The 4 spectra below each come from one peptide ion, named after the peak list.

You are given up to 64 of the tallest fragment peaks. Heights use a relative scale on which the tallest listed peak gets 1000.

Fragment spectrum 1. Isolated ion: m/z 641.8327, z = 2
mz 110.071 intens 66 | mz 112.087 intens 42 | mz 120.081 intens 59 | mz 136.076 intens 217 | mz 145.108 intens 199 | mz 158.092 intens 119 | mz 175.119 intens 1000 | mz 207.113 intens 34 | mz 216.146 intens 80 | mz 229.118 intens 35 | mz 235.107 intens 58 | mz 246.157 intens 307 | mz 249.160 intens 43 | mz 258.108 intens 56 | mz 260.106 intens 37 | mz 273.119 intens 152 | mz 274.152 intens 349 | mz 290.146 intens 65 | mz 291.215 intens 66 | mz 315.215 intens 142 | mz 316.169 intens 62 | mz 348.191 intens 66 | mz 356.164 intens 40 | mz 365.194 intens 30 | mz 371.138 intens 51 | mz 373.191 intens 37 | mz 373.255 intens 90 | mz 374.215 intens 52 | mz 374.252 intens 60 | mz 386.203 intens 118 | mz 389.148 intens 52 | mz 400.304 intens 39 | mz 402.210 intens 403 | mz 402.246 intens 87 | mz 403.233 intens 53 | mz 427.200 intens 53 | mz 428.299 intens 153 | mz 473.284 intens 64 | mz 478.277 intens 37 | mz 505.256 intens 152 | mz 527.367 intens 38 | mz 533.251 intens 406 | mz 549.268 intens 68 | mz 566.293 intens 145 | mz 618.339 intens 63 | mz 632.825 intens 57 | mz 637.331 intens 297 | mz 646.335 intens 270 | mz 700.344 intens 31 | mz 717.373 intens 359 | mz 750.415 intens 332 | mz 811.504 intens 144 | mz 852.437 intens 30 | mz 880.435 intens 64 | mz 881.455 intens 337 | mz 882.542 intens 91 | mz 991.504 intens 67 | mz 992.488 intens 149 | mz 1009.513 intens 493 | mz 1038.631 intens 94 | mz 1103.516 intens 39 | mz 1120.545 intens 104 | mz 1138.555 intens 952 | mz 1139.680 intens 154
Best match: (+144.10)-EQMLAYLDR - confident
Chemical formula: C53[13C]3H91N14[15N]O17S
Taxon: Mus musculus
Residues the ladder does not order: none
Ions assigned:
mz 110.071 intens 66 = ? | mz 112.087 intens 42 = R-NH3 immonium | mz 120.081 intens 59 = ? | mz 136.076 intens 217 = Y immonium | mz 145.108 intens 199 = intact tag | mz 158.092 intens 119 = y1-NH3 | mz 175.119 intens 1000 = y1 | mz 207.113 intens 34 = internal-AY-CO | mz 216.146 intens 80 = ? | mz 229.118 intens 35 = internal-LD | mz 235.107 intens 58 = internal-AY | mz 246.157 intens 307 = a1 | mz 249.160 intens 43 = ? | mz 258.108 intens 56 = ? | mz 260.106 intens 37 = internal-QM | mz 273.119 intens 152 = y2-NH3 | mz 274.152 intens 349 = b1 | mz 290.146 intens 65 = y2 | mz 291.215 intens 66 = ? | mz 315.215 intens 142 = ? | mz 316.169 intens 62 = internal-MLA | mz 348.191 intens 66 = internal-LAY | mz 356.164 intens 40 = ? | mz 365.194 intens 30 = ? | mz 371.138 intens 51 = ? | mz 373.191 intens 37 = internal-QML | mz 373.255 intens 90 = ? | mz 374.215 intens 52 = a2 | mz 374.252 intens 60 = ? | mz 386.203 intens 118 = y3-NH3 | mz 389.148 intens 52 = ? | mz 400.304 intens 39 = ? | mz 402.210 intens 403 = b2 | mz 402.246 intens 87 = ? | mz 403.233 intens 53 = y3 | mz 427.200 intens 53 = ? | mz 428.299 intens 153 = ? | mz 473.284 intens 64 = ? | mz 478.277 intens 37 = ? | mz 505.256 intens 152 = y8^2 | mz 527.367 intens 38 = ? | mz 533.251 intens 406 = b3 | mz 549.268 intens 68 = y4-NH3 | mz 566.293 intens 145 = y4 | mz 618.339 intens 63 = a4 | mz 632.825 intens 57 = precursor-H2O^2 | mz 637.331 intens 297 = y5 | mz 646.335 intens 270 = b4 | mz 700.344 intens 31 = b5-NH3 | mz 717.373 intens 359 = b5 | mz 750.415 intens 332 = y6 | mz 811.504 intens 144 = ? | mz 852.437 intens 30 = a6 | mz 880.435 intens 64 = b6 | mz 881.455 intens 337 = y7 | mz 882.542 intens 91 = ? | mz 991.504 intens 67 = y8-H2O | mz 992.488 intens 149 = y8-NH3 | mz 1009.513 intens 493 = y8 | mz 1038.631 intens 94 = ? | mz 1103.516 intens 39 = ? | mz 1120.545 intens 104 = ? | mz 1138.555 intens 952 = ? | mz 1139.680 intens 154 = ?

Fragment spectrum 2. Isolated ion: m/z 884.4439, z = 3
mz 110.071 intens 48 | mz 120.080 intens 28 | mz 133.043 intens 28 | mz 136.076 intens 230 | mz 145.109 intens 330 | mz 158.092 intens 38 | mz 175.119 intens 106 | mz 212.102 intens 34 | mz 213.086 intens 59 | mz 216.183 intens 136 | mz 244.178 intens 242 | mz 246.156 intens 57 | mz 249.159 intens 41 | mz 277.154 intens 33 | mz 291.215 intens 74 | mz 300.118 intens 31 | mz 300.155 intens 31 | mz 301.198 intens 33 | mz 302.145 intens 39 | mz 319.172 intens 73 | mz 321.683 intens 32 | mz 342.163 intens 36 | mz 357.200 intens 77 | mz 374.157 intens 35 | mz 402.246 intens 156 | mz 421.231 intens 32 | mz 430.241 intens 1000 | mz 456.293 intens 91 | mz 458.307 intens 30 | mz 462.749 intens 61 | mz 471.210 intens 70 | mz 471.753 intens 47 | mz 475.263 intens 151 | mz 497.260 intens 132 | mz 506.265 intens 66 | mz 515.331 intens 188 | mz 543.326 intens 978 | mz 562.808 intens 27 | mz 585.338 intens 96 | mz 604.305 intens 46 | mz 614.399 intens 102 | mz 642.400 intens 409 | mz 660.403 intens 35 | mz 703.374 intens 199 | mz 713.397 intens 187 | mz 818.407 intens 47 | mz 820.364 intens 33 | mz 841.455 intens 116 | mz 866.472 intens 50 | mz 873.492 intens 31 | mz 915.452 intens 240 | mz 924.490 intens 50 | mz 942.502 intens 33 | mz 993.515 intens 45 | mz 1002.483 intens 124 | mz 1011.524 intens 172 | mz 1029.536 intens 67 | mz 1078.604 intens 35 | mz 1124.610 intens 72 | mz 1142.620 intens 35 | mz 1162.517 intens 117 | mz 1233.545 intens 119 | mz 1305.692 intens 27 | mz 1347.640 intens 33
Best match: (+144.10)-TPLEGAQTSIYLAC(+57.02)SPDVEGVSGR - confident
Chemical formula: C110[13C]3H183N30[15N]O40S
Taxon: Mus musculus
Residues the ladder does not order: P2-L3, G5-A6, G20-V21, S22-G23
Ions assigned:
mz 110.071 intens 48 = ? | mz 120.080 intens 28 = ? | mz 133.043 intens 28 = C(cam) immonium | mz 136.076 intens 230 = Y immonium | mz 145.109 intens 330 = intact tag | mz 158.092 intens 38 = y1-NH3 | mz 175.119 intens 106 = y1 | mz 212.102 intens 34 = ? | mz 213.086 intens 59 = ? | mz 216.183 intens 136 = ? | mz 244.178 intens 242 = ? | mz 246.156 intens 57 = b1 | mz 249.159 intens 41 = ? | mz 277.154 intens 33 = ? | mz 291.215 intens 74 = ? | mz 300.118 intens 31 = internal-SPD | mz 300.155 intens 31 = internal-LEG | mz 301.198 intens 33 = ? | mz 302.145 intens 39 = y3-NH3 | mz 319.172 intens 73 = y3 | mz 321.683 intens 32 = ? | mz 342.163 intens 36 = ? | mz 357.200 intens 77 = ? | mz 374.157 intens 35 = ? | mz 402.246 intens 156 = ? | mz 421.231 intens 32 = ? | mz 430.241 intens 1000 = ? | mz 456.293 intens 91 = b3 | mz 458.307 intens 30 = ? | mz 462.749 intens 61 = ? | mz 471.210 intens 70 = ? | mz 471.753 intens 47 = ? | mz 475.263 intens 151 = y5 | mz 497.260 intens 132 = ? | mz 506.265 intens 66 = ? | mz 515.331 intens 188 = ? | mz 543.326 intens 978 = ? | mz 562.808 intens 27 = ? | mz 585.338 intens 96 = b4 | mz 604.305 intens 46 = y6 | mz 614.399 intens 102 = ? | mz 642.400 intens 409 = ? | mz 660.403 intens 35 = ? | mz 703.374 intens 199 = y7 | mz 713.397 intens 187 = b6 | mz 818.407 intens 47 = y8 | mz 820.364 intens 33 = ? | mz 841.455 intens 116 = b7 | mz 866.472 intens 50 = ? | mz 873.492 intens 31 = ? | mz 915.452 intens 240 = y9 | mz 924.490 intens 50 = b8-H2O | mz 942.502 intens 33 = b8 | mz 993.515 intens 45 = ? | mz 1002.483 intens 124 = y10 | mz 1011.524 intens 172 = b9-H2O | mz 1029.536 intens 67 = b9 | mz 1078.604 intens 35 = ? | mz 1124.610 intens 72 = b10-H2O | mz 1142.620 intens 35 = b10 | mz 1162.517 intens 117 = y11 | mz 1233.545 intens 119 = y12 | mz 1305.692 intens 27 = b11 | mz 1347.640 intens 33 = ?

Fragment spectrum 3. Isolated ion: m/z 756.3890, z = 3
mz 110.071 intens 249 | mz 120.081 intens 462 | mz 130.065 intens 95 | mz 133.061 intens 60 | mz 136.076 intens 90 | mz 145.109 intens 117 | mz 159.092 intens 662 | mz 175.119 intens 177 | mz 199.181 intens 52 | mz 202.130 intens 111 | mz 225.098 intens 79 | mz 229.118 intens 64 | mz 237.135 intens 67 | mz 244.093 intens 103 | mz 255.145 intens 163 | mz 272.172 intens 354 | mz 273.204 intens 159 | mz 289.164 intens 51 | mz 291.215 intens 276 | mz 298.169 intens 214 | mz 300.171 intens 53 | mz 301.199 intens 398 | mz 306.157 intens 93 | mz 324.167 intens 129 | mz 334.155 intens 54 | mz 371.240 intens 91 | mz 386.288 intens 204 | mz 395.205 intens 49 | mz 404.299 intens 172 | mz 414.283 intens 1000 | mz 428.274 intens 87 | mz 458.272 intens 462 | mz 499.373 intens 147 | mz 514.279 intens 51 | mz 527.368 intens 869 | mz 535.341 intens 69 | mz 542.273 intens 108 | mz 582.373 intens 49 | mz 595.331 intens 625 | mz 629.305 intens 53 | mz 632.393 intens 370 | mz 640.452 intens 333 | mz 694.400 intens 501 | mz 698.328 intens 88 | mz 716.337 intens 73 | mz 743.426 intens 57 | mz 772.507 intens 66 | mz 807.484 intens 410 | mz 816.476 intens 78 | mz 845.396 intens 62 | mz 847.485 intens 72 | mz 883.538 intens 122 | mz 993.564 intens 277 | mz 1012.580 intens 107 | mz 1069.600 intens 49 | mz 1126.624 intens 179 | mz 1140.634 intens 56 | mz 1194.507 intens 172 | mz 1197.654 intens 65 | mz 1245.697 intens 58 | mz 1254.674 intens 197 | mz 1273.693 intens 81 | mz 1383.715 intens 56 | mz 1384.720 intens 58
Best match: (+144.10)-SYFSSFTDDIISQPMLK(+144.10) - confident
Chemical formula: C98[13C]6H159N21[15N]2O31S
Residues the ladder does not order: S1-Y2, F6-D9, S12-Q13
Ions assigned:
mz 110.071 intens 249 = ? | mz 120.081 intens 462 = F immonium | mz 130.065 intens 95 = ? | mz 133.061 intens 60 = ? | mz 136.076 intens 90 = Y immonium | mz 145.109 intens 117 = intact tag | mz 159.092 intens 662 = ? | mz 175.119 intens 177 = ? | mz 199.181 intens 52 = ? | mz 202.130 intens 111 = ? | mz 225.098 intens 79 = ? | mz 229.118 intens 64 = ? | mz 237.135 intens 67 = ? | mz 244.093 intens 103 = ? | mz 255.145 intens 163 = ? | mz 272.172 intens 354 = ? | mz 273.204 intens 159 = y1-H2O | mz 289.164 intens 51 = ? | mz 291.215 intens 276 = y1 | mz 298.169 intens 214 = ? | mz 300.171 intens 53 = ? | mz 301.199 intens 398 = ? | mz 306.157 intens 93 = ? | mz 324.167 intens 129 = ? | mz 334.155 intens 54 = ? | mz 371.240 intens 91 = ? | mz 386.288 intens 204 = y2-H2O | mz 395.205 intens 49 = b2 | mz 404.299 intens 172 = y2 | mz 414.283 intens 1000 = ? | mz 428.274 intens 87 = ? | mz 458.272 intens 462 = ? | mz 499.373 intens 147 = ? | mz 514.279 intens 51 = a3 | mz 527.368 intens 869 = ? | mz 535.341 intens 69 = y3 | mz 542.273 intens 108 = b3 | mz 582.373 intens 49 = ? | mz 595.331 intens 625 = ? | mz 629.305 intens 53 = b4 | mz 632.393 intens 370 = y4 | mz 640.452 intens 333 = ? | mz 694.400 intens 501 = ? | mz 698.328 intens 88 = b5-H2O | mz 716.337 intens 73 = b5 | mz 743.426 intens 57 = y5-NH3 | mz 772.507 intens 66 = ? | mz 807.484 intens 410 = ? | mz 816.476 intens 78 = ? | mz 845.396 intens 62 = b6-H2O | mz 847.485 intens 72 = y6 | mz 883.538 intens 122 = ? | mz 993.564 intens 277 = ? | mz 1012.580 intens 107 = ? | mz 1069.600 intens 49 = ? | mz 1126.624 intens 179 = ? | mz 1140.634 intens 56 = ? | mz 1194.507 intens 172 = b9 | mz 1197.654 intens 65 = ? | mz 1245.697 intens 58 = ? | mz 1254.674 intens 197 = ? | mz 1273.693 intens 81 = ? | mz 1383.715 intens 56 = ? | mz 1384.720 intens 58 = ?

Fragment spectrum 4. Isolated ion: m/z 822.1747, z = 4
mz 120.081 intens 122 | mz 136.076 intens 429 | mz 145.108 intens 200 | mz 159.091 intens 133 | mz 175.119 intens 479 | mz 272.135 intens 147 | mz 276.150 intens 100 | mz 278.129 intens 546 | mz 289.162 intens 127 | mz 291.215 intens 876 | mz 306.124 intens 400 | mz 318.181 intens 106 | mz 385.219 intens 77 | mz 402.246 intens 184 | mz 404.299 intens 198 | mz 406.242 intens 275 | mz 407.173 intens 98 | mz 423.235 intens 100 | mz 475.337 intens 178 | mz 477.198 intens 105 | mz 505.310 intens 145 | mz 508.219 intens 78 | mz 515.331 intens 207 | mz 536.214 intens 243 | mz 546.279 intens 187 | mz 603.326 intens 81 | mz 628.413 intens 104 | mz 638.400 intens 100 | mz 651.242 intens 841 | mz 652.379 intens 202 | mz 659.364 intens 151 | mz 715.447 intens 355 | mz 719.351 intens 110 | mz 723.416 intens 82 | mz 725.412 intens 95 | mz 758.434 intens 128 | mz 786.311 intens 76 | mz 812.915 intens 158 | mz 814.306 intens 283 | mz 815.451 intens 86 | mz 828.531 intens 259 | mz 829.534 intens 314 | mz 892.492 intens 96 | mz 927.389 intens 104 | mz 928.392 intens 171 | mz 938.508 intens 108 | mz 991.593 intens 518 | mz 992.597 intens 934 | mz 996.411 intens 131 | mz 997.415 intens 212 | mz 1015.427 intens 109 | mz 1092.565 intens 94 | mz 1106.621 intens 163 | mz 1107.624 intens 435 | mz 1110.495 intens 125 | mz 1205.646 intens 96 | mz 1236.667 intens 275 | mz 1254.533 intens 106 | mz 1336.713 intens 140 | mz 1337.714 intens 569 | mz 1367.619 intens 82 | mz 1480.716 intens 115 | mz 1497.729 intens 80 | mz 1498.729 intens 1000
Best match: (+144.10)-THYIVGYNLPSYEYLYNLGDQYALK(+144.10) - probable
Chemical formula: C150[13C]6H225N33[15N]2O43
Taxon: Mus musculus
Residues the ladder does not order: T1-Y3, Y7-N8, P10-L18, G19-Q21
Ions assigned:
mz 120.081 intens 122 = ? | mz 136.076 intens 429 = Y immonium | mz 145.108 intens 200 = intact tag | mz 159.091 intens 133 = ? | mz 175.119 intens 479 = ? | mz 272.135 intens 147 = ? | mz 276.150 intens 100 = ? | mz 278.129 intens 546 = ? | mz 289.162 intens 127 = ? | mz 291.215 intens 876 = y1 | mz 306.124 intens 400 = ? | mz 318.181 intens 106 = ? | mz 385.219 intens 77 = ? | mz 402.246 intens 184 = ? | mz 404.299 intens 198 = y2 | mz 406.242 intens 275 = ? | mz 407.173 intens 98 = ? | mz 423.235 intens 100 = ? | mz 475.337 intens 178 = y3 | mz 477.198 intens 105 = ? | mz 505.310 intens 145 = ? | mz 508.219 intens 78 = ? | mz 515.331 intens 207 = ? | mz 536.214 intens 243 = ? | mz 546.279 intens 187 = b3 | mz 603.326 intens 81 = b9^2 | mz 628.413 intens 104 = ? | mz 638.400 intens 100 = y4 | mz 651.242 intens 841 = ? | mz 652.379 intens 202 = ? | mz 659.364 intens 151 = b4 | mz 715.447 intens 355 = ? | mz 719.351 intens 110 = ? | mz 723.416 intens 82 = ? | mz 725.412 intens 95 = ? | mz 758.434 intens 128 = b5 | mz 786.311 intens 76 = ? | mz 812.915 intens 158 = ? | mz 814.306 intens 283 = ? | mz 815.451 intens 86 = b6 | mz 828.531 intens 259 = ? | mz 829.534 intens 314 = ? | mz 892.492 intens 96 = ? | mz 927.389 intens 104 = ? | mz 928.392 intens 171 = ? | mz 938.508 intens 108 = y7 | mz 991.593 intens 518 = ? | mz 992.597 intens 934 = ? | mz 996.411 intens 131 = ? | mz 997.415 intens 212 = ? | mz 1015.427 intens 109 = ? | mz 1092.565 intens 94 = b8 | mz 1106.621 intens 163 = ? | mz 1107.624 intens 435 = ? | mz 1110.495 intens 125 = ? | mz 1205.646 intens 96 = b9 | mz 1236.667 intens 275 = ? | mz 1254.533 intens 106 = ? | mz 1336.713 intens 140 = ? | mz 1337.714 intens 569 = ? | mz 1367.619 intens 82 = ? | mz 1480.716 intens 115 = ? | mz 1497.729 intens 80 = ? | mz 1498.729 intens 1000 = ?

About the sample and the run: Sampled organism(s): Mus musculus. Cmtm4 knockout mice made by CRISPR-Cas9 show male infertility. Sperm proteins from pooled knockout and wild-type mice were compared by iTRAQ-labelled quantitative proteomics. Conditions of this sample: material: sperm; itraq mix: Cmtm4 knockout and wild type. Proteins were subjected to digestion with trypsin. The instrument was Q Exactive.